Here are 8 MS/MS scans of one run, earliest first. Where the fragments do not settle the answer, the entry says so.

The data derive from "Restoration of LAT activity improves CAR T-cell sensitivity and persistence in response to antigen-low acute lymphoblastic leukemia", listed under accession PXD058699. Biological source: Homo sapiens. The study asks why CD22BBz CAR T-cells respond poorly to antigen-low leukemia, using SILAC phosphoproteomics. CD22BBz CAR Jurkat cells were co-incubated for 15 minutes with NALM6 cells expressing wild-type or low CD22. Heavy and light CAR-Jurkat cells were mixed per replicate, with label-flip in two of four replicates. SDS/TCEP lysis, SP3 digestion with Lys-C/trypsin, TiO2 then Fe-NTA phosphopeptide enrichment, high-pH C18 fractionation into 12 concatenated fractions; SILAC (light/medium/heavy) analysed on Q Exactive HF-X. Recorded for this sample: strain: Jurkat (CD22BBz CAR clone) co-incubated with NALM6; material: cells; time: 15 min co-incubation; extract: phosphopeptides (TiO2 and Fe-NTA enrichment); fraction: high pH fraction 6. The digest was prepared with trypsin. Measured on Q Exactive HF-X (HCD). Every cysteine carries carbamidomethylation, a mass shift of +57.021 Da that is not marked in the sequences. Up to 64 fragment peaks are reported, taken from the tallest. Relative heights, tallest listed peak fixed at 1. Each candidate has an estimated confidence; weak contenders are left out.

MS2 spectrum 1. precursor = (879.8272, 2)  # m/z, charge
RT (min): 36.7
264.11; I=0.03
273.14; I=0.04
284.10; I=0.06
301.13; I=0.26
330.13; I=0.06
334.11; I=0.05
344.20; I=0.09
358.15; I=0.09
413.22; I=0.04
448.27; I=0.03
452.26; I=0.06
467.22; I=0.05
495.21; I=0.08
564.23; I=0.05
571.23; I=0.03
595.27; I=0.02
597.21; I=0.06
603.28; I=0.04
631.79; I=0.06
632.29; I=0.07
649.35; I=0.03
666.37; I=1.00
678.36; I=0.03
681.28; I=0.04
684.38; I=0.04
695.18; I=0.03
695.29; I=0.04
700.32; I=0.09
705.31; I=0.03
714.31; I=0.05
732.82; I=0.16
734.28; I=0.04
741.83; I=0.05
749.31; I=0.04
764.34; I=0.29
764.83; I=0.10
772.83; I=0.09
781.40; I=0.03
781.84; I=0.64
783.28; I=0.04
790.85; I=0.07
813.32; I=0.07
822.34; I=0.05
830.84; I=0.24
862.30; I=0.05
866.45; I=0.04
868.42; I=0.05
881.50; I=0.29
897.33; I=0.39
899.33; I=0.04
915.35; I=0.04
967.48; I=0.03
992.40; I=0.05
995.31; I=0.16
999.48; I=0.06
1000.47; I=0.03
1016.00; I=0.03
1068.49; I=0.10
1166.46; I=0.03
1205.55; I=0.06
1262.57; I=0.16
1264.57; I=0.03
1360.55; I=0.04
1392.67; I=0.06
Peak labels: y2 (344.20) | y6 (764.34) | b2 (301.13) | b3 (358.15) | b4 (495.21) | b8 (995.31) | y3-H3PO4 (413.22) | y6-H3PO4 (666.37) | y7-H3PO4 (781.40) | y8-H3PO4 (868.42) | y9-H3PO4 (999.48) | y10-H3PO4 (1166.46) | y12-H3PO4 (1360.55) | y13-H3PO4++ (749.31) | b5-H3PO4 (564.23) | b8-H3PO4 (897.33) | a2 (273.14) | a4 (467.22) | precursor-H3PO4++ (830.84)
Candidate sequences:
* YHGHS[Phospho]MSDPGVS[Phospho]YR[Label:13C(6)]	0.99
Chemical formula: C62[13C]6H99N21O28P2S; Calculated monoisotopic mass: 1757.6366 Da; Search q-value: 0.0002; Residues the ladder does not order: Y1-H2, S5-D8, P9-S12, Y13-R14

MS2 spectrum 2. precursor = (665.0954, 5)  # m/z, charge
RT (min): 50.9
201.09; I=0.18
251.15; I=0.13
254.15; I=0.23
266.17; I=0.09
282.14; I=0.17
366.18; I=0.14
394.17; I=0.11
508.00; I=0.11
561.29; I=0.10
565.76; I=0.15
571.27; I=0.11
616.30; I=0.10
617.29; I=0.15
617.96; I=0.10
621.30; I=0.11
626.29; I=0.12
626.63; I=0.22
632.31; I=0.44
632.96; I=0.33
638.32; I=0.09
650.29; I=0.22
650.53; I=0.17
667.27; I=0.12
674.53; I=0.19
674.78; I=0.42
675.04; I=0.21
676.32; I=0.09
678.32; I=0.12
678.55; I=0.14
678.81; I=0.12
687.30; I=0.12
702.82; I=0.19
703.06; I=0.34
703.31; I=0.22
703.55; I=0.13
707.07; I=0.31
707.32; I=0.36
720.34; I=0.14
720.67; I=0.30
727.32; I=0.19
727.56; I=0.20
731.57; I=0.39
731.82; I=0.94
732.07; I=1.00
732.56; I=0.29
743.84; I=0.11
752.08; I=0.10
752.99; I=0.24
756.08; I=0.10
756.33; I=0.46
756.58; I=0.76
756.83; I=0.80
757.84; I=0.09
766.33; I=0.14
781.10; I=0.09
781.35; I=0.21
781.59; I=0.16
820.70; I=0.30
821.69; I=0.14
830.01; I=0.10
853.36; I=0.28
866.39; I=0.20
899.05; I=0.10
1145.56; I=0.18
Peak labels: y2 (266.17) | y5 (561.29) | y6 (676.32) | y19+++ (752.99) | y22+++ (853.36) | y23+++ (899.05) | b2 (201.09) | b3-H2O (282.14)
Candidate sequences:
* EAVVDLHADDS[Phospho]R[Label:13C(6)]ISEDETER[Label:13C(6)]NGDDGTHDK[Label:2H(4)]	0.25
* EAVVDLHADDSR[Label:13C(6)]IS[Phospho]EDETER[Label:13C(6)]NGDDGTHDK[Label:2H(4)]	0.15
* EAVVDLHADDSR[Label:13C(6)]ISEDET[Phospho]ER[Label:13C(6)]NGDDGTHDK[Label:2H(4)]	0.10
* something unlisted	0.50
The peaks do not settle the modification site.

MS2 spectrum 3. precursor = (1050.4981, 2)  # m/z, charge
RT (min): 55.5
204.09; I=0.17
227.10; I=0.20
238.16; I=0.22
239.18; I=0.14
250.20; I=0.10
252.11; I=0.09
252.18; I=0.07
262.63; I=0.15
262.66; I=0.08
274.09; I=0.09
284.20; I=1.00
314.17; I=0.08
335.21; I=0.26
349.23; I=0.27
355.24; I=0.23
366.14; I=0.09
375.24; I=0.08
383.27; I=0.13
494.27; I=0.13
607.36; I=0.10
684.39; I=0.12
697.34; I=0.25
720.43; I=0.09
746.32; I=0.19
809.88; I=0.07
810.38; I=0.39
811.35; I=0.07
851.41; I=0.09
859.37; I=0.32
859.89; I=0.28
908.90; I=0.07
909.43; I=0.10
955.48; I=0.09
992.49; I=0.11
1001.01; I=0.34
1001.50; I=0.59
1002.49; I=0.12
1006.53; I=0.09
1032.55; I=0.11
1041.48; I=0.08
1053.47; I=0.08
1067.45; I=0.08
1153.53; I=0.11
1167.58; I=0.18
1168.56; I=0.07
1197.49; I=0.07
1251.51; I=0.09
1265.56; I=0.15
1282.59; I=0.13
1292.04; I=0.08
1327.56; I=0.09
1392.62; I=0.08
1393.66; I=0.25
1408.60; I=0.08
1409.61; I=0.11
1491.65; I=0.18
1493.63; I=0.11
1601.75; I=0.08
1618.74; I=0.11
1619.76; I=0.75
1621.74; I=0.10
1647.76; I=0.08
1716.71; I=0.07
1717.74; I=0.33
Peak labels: y6 (851.41) | y8 (1053.47) | y10 (1265.56) | y12 (1491.65) | y12++ (746.32) | y14 (1717.74) | y14++ (859.37) | y15++ (908.90) | b3 (284.20) | b4 (383.27) | y8-H3PO4 (955.48) | y10-H3PO4 (1167.58) | y12-H3PO4 (1393.66) | y12-H3PO4++ (697.34) | y14-H3PO4 (1619.76) | y14-H3PO4++ (810.38) | precursor-H3PO4++ (1001.50) | precursor-H2O++ (1041.48) | int(PE) (227.10)
Candidate sequences:
* ALVVPEPEPDSDS[Phospho]NQER[Label:13C(6)]K[Label:2H(4)]	0.85
* something unlisted	0.15
Chemical formula: C78[13C]6H133[2H]4N24O36P; Calculated monoisotopic mass: 2098.9817 Da; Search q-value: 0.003; Residues the ladder does not order: A1-V3, P5-E6, P7-E8, P9-D10, S11-D12, S13-K18

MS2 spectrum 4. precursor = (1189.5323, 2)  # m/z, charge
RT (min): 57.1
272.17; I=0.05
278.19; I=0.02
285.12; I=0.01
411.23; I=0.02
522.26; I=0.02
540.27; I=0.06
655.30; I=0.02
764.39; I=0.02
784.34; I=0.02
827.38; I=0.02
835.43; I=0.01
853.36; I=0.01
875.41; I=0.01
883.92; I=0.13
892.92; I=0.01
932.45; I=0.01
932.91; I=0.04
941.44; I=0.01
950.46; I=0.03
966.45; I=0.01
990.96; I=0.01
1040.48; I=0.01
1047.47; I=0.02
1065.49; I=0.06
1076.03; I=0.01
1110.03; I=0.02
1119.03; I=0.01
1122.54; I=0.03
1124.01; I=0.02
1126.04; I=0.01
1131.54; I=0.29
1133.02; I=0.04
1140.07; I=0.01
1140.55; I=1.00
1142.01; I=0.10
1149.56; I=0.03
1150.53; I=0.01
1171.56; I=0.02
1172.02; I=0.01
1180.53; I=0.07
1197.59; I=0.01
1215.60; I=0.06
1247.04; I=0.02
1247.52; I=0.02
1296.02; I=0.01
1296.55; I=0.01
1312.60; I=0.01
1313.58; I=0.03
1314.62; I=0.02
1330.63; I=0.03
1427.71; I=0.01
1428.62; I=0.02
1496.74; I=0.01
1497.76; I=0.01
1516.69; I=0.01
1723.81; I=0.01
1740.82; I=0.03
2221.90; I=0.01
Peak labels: y3 (411.23) | y4 (540.27) | y5 (655.30) | y6 (784.34) | y10 (1313.58) | y11 (1428.62) | y15++ (932.91) | b7 (764.39) | b8 (835.43) | b9 (950.46) | b10 (1065.49) | b12 (1314.62) | b13 (1427.71) | y4-H2O (522.26) | y7-H3PO4 (853.36) | y8-H3PO4 (966.45) | y10-H3PO4 (1215.60) | y10-NH3 (1296.55) | y11-H3PO4 (1330.63) | y13-H3PO4 (1516.69) | y14-H3PO4++ (827.38) | y15-H3PO4++ (883.92) | y16-H3PO4++ (941.44) | y17-H3PO4++ (990.96) | y19-H3PO4++ (1076.03) | b9-H2O (932.45) | b10-H2O (1047.47) | b14-H3PO4 (1496.74) | b16-H3PO4 (1740.82) | precursor-H3PO4++ (1140.55) | precursor-H2O++ (1180.53)
Candidate sequences:
* EAVVDLHADDSR[Label:13C(6)]IS[Phospho]EDETER[Label:13C(6)]	0.98
Chemical formula: C80[13C]12H149N28O43P; Calculated monoisotopic mass: 2377.0474 Da; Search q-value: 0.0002; Residues the ladder does not order: E1-D5, L6-H7, S11-R12, T18-R20

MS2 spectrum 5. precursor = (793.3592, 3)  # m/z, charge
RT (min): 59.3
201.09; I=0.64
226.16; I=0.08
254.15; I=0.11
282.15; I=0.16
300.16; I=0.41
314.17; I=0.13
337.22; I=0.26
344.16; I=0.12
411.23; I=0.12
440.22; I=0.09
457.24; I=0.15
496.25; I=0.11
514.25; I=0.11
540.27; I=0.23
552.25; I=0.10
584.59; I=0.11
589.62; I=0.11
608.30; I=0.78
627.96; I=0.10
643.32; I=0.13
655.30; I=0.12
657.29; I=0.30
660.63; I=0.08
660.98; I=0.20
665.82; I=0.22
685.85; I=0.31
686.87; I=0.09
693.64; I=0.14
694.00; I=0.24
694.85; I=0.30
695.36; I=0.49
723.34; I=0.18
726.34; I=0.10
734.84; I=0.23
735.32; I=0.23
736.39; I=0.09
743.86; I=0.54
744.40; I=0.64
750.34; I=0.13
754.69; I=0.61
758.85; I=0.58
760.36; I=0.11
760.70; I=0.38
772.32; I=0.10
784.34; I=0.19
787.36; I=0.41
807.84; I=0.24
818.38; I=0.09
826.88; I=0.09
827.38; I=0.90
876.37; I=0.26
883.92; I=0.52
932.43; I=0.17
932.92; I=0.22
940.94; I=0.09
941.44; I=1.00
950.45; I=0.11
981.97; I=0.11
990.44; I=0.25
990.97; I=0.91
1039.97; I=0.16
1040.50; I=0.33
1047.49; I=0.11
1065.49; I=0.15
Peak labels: y3 (411.23) | y4 (540.27) | y5 (655.30) | y6 (784.34) | y10++ (657.29) | y12++ (772.32) | y13++ (807.84) | y14++ (876.37) | y15++ (932.92) | y16++ (990.44) | y17++ (1039.97) | y17+++ (693.64) | y19+++ (750.34) | b2 (201.09) | b3 (300.16) | b5 (514.25) | b9 (950.45) | b10 (1065.49) | y10-H3PO4++ (608.30) | y11-H3PO4++ (665.82) | y12-H3PO4++ (723.34) | y13-H3PO4++ (758.85) | y14-H3PO4++ (827.38) | y15-H3PO4++ (883.92) | y16-H3PO4++ (941.44) | y17-H3PO4++ (990.97) | y18-H3PO4++ (1040.50) | b3-H2O (282.15) | b5-H2O (496.25) | b9-H2O (932.43) | b10-H2O (1047.49) | precursor-H3PO4+++ (760.70) | precursor-H2O+++ (787.36) | int(VVD) (314.17)
Candidate sequences:
* EAVVDLHADDSR[Label:13C(6)]IS[Phospho]EDETER[Label:13C(6)]	0.60
* EAVVDLHADDS[Phospho]R[Label:13C(6)]ISEDETER[Label:13C(6)]	0.40
The peaks do not settle the modification site.

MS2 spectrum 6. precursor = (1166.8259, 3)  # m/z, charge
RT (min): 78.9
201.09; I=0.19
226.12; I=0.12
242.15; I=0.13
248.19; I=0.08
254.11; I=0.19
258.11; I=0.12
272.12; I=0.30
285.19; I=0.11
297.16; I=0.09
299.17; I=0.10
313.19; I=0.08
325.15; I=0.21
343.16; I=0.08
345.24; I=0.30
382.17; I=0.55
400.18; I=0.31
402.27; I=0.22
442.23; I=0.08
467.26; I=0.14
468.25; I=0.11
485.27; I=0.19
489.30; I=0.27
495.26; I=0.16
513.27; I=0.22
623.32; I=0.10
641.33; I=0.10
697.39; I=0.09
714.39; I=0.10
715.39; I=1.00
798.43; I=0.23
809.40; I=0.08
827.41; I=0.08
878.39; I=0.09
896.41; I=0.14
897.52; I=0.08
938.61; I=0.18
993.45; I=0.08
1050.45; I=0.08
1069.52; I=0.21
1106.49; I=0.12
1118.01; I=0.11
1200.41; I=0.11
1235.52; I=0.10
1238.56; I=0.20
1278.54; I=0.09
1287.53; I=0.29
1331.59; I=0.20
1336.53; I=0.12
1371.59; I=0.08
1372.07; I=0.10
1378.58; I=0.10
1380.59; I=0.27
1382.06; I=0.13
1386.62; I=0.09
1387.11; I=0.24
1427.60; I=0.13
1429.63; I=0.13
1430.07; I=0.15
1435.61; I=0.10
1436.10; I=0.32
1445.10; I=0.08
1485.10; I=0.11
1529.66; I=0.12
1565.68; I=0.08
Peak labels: y2 (248.19) | y3 (345.24) | y4 (402.27) | y5 (489.30) | y7 (715.39) | y8 (896.41) | y22++ (1336.53) | b2 (201.09) | b3 (272.12) | b4 (343.16) | b5 (400.18) | b6 (513.27) | b7 (641.33) | b8 (827.41) | y7-H2O (697.39) | y8-H3PO4 (798.43) | y8-H2O (878.39) | y23-H3PO4++ (1380.59) | y24-NH3++ (1485.10) | y26-H3PO4++ (1529.66) | b3-H2O (254.11) | b4-H2O (325.15) | b5-H2O (382.17) | b6-H2O (495.26) | b7-H2O (623.32) | b8-H2O (809.40) | a6 (485.27) | int(IQ) (242.15) | int(GIQ) (299.17) | int(AAGI) (313.19)
Candidate sequences:
* EAAAGIQWSEEET[Phospho]EDEEEEK[Label:2H(4)]EVT[Phospho]PESGPPK[Label:2H(4)]	0.65
* EAAAGIQWS[Phospho]EEETEDEEEEK[Label:2H(4)]EVT[Phospho]PESGPPK[Label:2H(4)]	0.25
The peaks do not settle the modification site.

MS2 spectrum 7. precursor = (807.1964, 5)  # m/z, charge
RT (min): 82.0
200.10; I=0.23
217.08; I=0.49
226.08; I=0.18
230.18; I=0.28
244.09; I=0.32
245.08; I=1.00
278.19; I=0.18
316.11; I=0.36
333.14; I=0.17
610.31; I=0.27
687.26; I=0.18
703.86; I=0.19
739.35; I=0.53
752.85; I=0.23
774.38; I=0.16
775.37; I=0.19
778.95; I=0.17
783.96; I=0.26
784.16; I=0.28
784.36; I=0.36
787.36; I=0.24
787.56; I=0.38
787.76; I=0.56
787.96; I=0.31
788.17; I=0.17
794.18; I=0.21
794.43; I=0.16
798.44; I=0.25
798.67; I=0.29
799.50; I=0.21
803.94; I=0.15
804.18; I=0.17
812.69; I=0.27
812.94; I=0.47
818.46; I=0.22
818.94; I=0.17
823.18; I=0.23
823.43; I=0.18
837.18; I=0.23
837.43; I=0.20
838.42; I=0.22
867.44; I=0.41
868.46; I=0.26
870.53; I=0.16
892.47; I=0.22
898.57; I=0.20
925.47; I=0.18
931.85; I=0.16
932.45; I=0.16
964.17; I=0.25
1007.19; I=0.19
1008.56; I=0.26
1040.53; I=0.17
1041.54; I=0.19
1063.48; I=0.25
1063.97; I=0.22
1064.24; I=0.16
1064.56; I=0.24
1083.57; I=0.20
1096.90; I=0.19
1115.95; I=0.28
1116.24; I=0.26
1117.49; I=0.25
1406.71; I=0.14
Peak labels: y2 (278.19) | y9 (1040.53) | y13++ (752.85) | y15++ (867.44) | y23+++ (868.46) | y26+++ (964.17) | y27+++ (1007.19) | y29+++ (1064.56) | y30+++ (1096.90) | b2 (245.08) | b3 (316.11) | b6 (687.26) | y13-H3PO4 (1406.71) | y13-H3PO4++ (703.86) | y15-H3PO4++ (818.46) | a2 (217.08) | int(GGE-H2O) (226.08) | int(GGE) (244.09)
Candidate sequences:
* DEAQNEGPATESEAPLK[Label:2H(4)]EDGLLPK[Label:2H(4)]PLSS[Phospho]GGEEEEK[Label:2H(4)]PR[Label:13C(6)]	0.45
* DEAQNEGPATESEAPLK[Label:2H(4)]EDGLLPK[Label:2H(4)]PLS[Phospho]SGGEEEEK[Label:2H(4)]PR[Label:13C(6)]	0.45
The peaks do not settle the modification site.

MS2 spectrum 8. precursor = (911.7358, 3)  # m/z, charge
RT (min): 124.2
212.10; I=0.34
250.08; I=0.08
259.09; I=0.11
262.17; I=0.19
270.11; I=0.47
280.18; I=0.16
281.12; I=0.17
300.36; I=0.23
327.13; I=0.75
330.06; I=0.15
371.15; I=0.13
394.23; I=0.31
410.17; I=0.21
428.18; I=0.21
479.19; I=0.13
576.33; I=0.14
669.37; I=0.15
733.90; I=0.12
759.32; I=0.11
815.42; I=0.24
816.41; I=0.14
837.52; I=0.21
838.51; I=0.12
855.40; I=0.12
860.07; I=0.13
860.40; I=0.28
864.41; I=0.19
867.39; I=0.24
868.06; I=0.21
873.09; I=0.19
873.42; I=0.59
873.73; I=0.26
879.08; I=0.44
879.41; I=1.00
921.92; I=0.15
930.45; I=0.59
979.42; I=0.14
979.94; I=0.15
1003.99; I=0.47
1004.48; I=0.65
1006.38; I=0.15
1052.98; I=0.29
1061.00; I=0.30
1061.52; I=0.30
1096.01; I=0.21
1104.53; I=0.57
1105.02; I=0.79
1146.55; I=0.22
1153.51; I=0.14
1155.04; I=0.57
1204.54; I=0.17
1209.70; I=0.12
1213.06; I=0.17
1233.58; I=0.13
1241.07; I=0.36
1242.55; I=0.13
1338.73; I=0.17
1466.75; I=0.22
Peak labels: y2 (280.18) | y3 (394.23) | y13++ (864.41) | y14++ (921.92) | y16++ (1052.98) | y18++ (1153.51) | b3 (212.10) | b4 (327.13) | b5 (428.18) | b10 (1006.38) | y2-H2O (262.17) | y5-H3PO4 (576.33) | y7-H3PO4 (837.52) | y11-H3PO4++ (669.37) | y12-H3PO4++ (733.90) | y13-H3PO4++ (815.42) | y13-H2O++ (855.40) | y15-H3PO4++ (930.45) | y16-H3PO4++ (1003.99) | y17-H3PO4++ (1061.00) | y18-H3PO4++ (1104.53) | y19-H3PO4++ (1155.04) | y21-H3PO4++ (1241.07) | b5-H2O (410.17) | precursor-H3PO4+++ (879.08) | int(EE) (259.09) | int(PGD) (270.11) | int(PGDT) (371.15)
Candidate sequences:
* GPGDTSNFDDYEEEEIR[Label:13C(6)]VS[Phospho]INEK[Label:2H(4)]	0.95
Chemical formula: C105[13C]6H164[2H]4N29O49P; Calculated monoisotopic mass: 2732.1736 Da; Residues the ladder does not order: G1-G3, S6-N7, F8-D9, Y11-I20, E22-K23